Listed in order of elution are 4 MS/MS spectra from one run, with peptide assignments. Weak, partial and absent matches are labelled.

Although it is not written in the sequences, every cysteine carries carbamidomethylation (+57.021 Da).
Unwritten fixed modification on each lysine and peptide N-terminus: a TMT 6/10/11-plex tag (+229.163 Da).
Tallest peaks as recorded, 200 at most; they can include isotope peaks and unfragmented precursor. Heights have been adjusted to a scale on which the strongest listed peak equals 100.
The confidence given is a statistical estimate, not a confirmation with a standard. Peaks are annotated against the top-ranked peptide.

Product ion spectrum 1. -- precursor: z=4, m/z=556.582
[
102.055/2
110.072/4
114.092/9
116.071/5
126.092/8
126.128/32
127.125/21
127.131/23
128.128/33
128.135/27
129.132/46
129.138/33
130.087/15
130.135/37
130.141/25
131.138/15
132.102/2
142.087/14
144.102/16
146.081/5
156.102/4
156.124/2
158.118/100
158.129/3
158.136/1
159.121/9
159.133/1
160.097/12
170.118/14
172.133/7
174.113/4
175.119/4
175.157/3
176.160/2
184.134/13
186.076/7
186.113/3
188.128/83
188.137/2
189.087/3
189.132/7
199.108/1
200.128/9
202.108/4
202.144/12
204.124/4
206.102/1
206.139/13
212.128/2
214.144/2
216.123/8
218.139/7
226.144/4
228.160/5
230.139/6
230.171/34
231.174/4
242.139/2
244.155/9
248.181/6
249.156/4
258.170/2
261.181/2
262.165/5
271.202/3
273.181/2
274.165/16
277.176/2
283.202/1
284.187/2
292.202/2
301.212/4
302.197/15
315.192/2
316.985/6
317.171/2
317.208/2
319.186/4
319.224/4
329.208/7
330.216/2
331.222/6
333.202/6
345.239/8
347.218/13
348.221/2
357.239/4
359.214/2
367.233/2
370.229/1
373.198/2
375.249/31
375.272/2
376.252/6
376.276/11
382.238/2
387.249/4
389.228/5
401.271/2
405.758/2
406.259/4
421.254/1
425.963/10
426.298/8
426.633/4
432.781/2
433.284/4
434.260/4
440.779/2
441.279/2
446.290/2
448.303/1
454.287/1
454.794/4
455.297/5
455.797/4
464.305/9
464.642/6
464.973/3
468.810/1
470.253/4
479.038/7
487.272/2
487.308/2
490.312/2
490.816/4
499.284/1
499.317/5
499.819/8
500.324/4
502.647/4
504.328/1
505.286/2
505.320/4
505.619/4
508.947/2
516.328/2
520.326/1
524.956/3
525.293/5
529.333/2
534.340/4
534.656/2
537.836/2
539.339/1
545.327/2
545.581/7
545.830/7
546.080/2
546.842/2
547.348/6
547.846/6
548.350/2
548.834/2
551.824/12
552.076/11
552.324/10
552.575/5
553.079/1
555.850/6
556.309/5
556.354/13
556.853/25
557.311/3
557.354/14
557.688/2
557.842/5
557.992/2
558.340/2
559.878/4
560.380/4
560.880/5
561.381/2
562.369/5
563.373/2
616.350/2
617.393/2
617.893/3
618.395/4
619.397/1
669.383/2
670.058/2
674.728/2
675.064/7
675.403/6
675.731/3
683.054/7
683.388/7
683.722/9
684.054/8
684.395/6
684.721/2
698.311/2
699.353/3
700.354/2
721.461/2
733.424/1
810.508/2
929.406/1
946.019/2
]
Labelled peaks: no ion series assigned
Best candidate: no reliable match

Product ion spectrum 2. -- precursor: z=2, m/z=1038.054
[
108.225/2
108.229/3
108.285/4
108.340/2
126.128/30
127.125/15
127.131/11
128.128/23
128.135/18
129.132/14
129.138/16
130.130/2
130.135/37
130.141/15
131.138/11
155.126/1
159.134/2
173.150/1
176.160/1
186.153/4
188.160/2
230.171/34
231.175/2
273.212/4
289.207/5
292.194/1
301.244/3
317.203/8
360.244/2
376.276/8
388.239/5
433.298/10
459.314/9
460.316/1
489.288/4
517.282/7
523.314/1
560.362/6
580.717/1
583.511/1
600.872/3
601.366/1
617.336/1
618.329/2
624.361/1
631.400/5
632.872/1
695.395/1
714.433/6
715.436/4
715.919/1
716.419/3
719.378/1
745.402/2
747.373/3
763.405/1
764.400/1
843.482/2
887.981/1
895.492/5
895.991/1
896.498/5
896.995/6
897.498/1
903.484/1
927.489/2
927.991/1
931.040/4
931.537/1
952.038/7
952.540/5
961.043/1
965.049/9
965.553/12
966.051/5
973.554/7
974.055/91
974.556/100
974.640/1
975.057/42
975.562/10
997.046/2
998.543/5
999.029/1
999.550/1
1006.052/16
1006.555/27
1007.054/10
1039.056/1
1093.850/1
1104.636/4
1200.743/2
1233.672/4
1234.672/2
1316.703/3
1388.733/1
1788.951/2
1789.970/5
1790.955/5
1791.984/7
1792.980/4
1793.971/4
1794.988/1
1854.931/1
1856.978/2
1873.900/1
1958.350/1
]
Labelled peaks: 376.28 = y1 +K, 523.31 = y2 +M(+15.99), 624.36 = y3 +T, 695.40 = y4 +A, 317.20 = b1 +S, 388.24 = b2 +A, 517.28 = b3 +E, 618.33 = b4 +T, 747.37 = b5 +E, 1104.64 = b6 +K, 1233.67 = b7 +E, 617.34 = b7 2+, 459.31 = y2-CH4SO, 560.36 = y3-CH4SO, 631.40 = y4-CH4SO, 1316.70 = b8-CH4SO, 289.21 = a1, 360.24 = a2, 489.29 = a3, 719.38 = a5, 1006.05 = precursor-CH4SO 2+, 230.17 = intact tag, 126.13 = reporter, 127.13 = reporter, 127.13 = reporter, 128.13 = reporter, 128.14 = reporter, 129.13 = reporter, 129.14 = reporter, 130.13 = reporter, 130.14 = reporter, 130.14 = reporter, 131.14 = reporter, 231.18 = intact tag isotope, 460.32 = y2-CH4SO isotope, 1006.56 = precursor-CH4SO 2+ isotope, 1007.05 = precursor-CH4SO 2+ 2nd isotope, 1234.67 = b7 isotope
Best candidate: SAETEKEM(+15.99)ATM(+15.99)K (confidence 90%)
Share of listed intensity explained: 46%
Bond coverage: 11 of 11

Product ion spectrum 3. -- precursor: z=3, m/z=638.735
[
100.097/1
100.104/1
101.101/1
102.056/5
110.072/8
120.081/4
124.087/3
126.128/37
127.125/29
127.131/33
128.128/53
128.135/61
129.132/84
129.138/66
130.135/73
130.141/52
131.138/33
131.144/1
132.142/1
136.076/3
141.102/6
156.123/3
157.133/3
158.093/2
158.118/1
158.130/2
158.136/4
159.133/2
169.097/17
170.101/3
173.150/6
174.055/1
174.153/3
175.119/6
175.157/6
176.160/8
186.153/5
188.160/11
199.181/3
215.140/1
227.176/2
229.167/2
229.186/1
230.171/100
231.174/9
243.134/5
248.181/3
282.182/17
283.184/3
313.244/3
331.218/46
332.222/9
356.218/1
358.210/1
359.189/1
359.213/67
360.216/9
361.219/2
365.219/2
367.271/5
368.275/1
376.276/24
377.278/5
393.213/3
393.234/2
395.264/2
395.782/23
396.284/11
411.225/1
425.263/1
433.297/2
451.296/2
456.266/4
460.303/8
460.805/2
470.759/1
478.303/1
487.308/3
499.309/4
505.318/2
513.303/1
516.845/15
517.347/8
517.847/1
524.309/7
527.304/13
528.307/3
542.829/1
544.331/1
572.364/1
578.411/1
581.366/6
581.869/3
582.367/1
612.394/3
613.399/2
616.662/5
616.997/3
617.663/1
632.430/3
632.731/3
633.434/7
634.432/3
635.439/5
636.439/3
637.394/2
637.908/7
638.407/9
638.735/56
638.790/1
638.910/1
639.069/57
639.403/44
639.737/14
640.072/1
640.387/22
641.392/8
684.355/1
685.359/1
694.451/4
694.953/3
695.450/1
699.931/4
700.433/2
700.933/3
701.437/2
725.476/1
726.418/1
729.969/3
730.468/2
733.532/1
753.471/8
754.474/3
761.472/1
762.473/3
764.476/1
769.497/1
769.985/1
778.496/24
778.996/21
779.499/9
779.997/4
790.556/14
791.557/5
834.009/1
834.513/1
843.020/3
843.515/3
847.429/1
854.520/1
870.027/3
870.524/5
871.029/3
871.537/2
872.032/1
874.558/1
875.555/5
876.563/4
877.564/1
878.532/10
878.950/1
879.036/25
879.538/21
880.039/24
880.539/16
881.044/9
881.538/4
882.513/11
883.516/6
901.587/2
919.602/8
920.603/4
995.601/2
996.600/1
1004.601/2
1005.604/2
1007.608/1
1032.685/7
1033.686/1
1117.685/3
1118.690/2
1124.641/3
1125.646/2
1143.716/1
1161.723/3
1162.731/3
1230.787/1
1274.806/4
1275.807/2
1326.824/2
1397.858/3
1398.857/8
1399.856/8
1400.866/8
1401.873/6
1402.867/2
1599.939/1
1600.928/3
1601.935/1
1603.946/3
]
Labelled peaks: 376.28 = y1 +K, 733.53 = y2 +K, 367.27 = y2 2+, 790.56 = y3 +G, 395.78 = y3 2+, 919.60 = y4 +E, 460.30 = y4 2+, 1032.69 = y5 +L, 516.85 = y5 2+, 1161.72 = y6 +E, 581.37 = y6 2+, 1274.81 = y7 +L, 694.45 = y8 2+ +L, 729.97 = y9 2+ +A, 778.50 = y10 2+ +P, 359.21 = b1 +E, 456.27 = b2 +P, 527.30 = b3 +A, 640.39 = b4 +L, 753.47 = b5 +L, 882.51 = b6 +E, 995.60 = b7 +L, 1124.64 = b8 +E, 901.59 = y4-H2O, 451.30 = y4-H2O 2+, 1143.72 = y6-H2O, 572.36 = y6-H2O 2+, 769.50 = y10-H2O 2+, 769.99 = y10-NH3 2+, 331.22 = a1, 499.31 = a3, 612.39 = a4, 725.48 = a5, 854.52 = a6, 632.73 = precursor-H2O 3+, 638.74 = precursor 3+, 141.10 = int PA-CO, 169.10 = int PA, 199.18 = int LL-CO, 215.14 = int LE-CO, 227.18 = int LL, 243.13 = int LE, 282.18 = int PAL, 356.22 = int LLE, 395.26 = int PALL, 524.31 = int PALLE, 544.33 = int EGK, 637.39 = int PALLEL, 102.06 = immonium E, 230.17 = intact tag, 126.13 = reporter, 127.13 = reporter, 127.13 = reporter, 128.13 = reporter, 128.14 = reporter, 129.13 = reporter, 129.14 = reporter, 130.14 = reporter, 130.14 = reporter, 131.14 = reporter, 131.14 = reporter, 132.14 = reporter isotope, 170.10 = int PA isotope, 231.17 = intact tag isotope, 283.18 = int PAL isotope, 332.22 = a1 isotope, 360.22 = b1 isotope, 361.22 = b1 2nd isotope, 377.28 = y1 isotope, 396.28 = y3 2+ isotope, 460.81 = y4 2+ isotope, 517.35 = y5 2+ isotope, 517.85 = y5 2+ 2nd isotope, 528.31 = b3 isotope, 581.87 = y6 2+ isotope, 582.37 = y6 2+ 2nd isotope, 613.40 = a4 isotope, 639.07 = precursor 3+ isotope, 639.40 = precursor 3+ 2nd isotope, 639.74 = precursor 3+ 3rd isotope, 641.39 = b4 isotope, 694.95 = y8 2+ isotope, 695.45 = y8 2+ 2nd isotope, 730.47 = y9 2+ isotope, 754.47 = b5 isotope, 779.00 = y10 2+ isotope, 779.50 = y10 2+ 2nd isotope, 780.00 = y10 2+ 3rd isotope, 791.56 = y3 isotope, 883.52 = b6 isotope, 920.60 = y4 isotope, 996.60 = b7 isotope, 1033.69 = y5 isotope, 1125.65 = b8 isotope, 1162.73 = y6 isotope, 1275.81 = y7 isotope
Best candidate: EPALLELEGKK (confidence 99%)
Share of listed intensity explained: 78%
Bond coverage: 10 of 10

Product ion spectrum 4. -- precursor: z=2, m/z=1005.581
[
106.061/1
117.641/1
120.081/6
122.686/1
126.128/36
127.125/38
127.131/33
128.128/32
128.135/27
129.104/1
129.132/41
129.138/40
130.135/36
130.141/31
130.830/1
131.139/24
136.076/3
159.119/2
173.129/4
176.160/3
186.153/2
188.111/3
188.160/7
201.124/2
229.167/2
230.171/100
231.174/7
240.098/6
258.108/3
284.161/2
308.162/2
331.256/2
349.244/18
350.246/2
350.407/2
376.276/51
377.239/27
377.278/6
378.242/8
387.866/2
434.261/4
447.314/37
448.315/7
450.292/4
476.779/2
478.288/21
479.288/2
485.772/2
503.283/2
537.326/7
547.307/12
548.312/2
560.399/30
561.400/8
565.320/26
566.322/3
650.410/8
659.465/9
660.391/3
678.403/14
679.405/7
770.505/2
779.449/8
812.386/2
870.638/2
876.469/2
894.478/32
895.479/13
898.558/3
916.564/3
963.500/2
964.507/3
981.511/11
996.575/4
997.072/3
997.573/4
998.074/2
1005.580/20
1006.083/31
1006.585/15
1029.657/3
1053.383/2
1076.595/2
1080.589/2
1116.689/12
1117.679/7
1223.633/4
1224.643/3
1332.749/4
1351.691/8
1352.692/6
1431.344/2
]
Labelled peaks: 376.28 = y1 +K, 447.31 = y2 +A, 560.40 = y3 +L, 659.47 = y4 +V, 916.56 = y6 +EQ, 1029.66 = y7 +L, 1116.69 = y8 +S, 1332.75 = y10 +TD, 377.24 = b1 +F, 478.29 = b2 +T, 565.32 = b3 +S, 678.40 = b4 +I, 779.45 = b5 +T, 894.48 = b6 +D, 981.51 = b7 +S, 1223.63 = b9 +LE, 1351.69 = b10 +Q, 770.51 = y5-NH3, 898.56 = y6-H2O, 547.31 = b3-H2O, 660.39 = b4-H2O, 876.47 = b6-H2O, 963.50 = b7-H2O, 349.24 = a1, 450.29 = a2, 537.33 = a3, 650.41 = a4, 996.58 = precursor-H2O 2+, 1005.58 = precursor 2+, 173.13 = int SI-CO, 201.12 = int SI, 240.10 = int EQ-H2O, 258.11 = int EQ, 120.08 = immonium F, 230.17 = intact tag, 126.13 = reporter, 127.13 = reporter, 127.13 = reporter, 128.13 = reporter, 128.14 = reporter, 129.13 = reporter, 129.14 = reporter, 130.14 = reporter, 130.14 = reporter, 131.14 = reporter, 231.17 = intact tag isotope, 350.25 = a1 isotope, 377.28 = y1 isotope, 378.24 = b1 isotope, 448.32 = y2 isotope, 479.29 = b2 isotope, 548.31 = b3-H2O isotope, 561.40 = y3 isotope, 566.32 = b3 isotope, 679.41 = b4 isotope, 895.48 = b6 isotope, 997.07 = precursor-H2O 2+ isotope, 997.57 = precursor-H2O 2+ 2nd isotope, 998.07 = precursor-H2O 2+ 3rd isotope, 1006.08 = precursor 2+ isotope, 1006.59 = precursor 2+ 2nd isotope, 1224.64 = b9 isotope, 1352.69 = b10 isotope
Best candidate: FTSITDSLEQVLAK (confidence 99%)
Share of listed intensity explained: 93%
Bond coverage: 13 of 13

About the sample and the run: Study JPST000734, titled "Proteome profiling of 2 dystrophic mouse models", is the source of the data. Sample: Mus musculus. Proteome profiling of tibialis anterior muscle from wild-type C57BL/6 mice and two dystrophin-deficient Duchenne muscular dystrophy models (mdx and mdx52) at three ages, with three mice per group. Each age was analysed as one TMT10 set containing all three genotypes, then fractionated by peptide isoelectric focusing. Experimental condition: strain: C57BL/6 background; material: tibialis anterior muscle; health: mixed: healthy and Duchenne muscular dystrophy models; time: 16 weeks of age; multiplexed genotypes: wild type, mdx, mdx52 (3 mice each); fraction: IEF fraction 71. Protein cleavage by trypsin. Measured on Q Exactive (HCD).